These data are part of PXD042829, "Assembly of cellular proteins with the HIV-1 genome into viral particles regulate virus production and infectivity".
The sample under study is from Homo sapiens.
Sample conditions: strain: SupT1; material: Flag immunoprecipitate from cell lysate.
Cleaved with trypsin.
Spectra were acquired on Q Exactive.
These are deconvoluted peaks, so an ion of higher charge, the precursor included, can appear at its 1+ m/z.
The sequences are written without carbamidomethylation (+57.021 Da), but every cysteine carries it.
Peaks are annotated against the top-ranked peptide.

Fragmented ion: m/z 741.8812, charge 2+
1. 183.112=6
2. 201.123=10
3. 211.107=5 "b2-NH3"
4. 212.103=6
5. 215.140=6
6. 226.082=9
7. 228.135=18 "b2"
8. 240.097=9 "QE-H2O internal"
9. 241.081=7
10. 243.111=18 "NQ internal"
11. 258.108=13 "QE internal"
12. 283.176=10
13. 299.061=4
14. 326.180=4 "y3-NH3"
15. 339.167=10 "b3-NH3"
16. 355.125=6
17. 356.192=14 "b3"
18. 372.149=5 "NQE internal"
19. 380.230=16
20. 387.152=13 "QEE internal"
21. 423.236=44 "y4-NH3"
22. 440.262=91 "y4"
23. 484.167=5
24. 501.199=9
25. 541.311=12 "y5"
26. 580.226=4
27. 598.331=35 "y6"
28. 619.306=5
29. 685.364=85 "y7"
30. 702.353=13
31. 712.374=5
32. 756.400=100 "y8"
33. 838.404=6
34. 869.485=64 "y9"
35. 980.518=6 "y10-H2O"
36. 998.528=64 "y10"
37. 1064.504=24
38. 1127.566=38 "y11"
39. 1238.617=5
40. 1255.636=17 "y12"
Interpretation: INQEELASGTPPAR
Probability: 99%
PTMs: none; Chemical formula: C62H103N19O23; Precursor error: +0.3 ppm; Intensity explained: 81%; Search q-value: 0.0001; Protein match: FYN-binding protein 1 (FYB1, O15117); Protein's organism: Homo sapiens; Precursor neutral mass: 1481.748 Da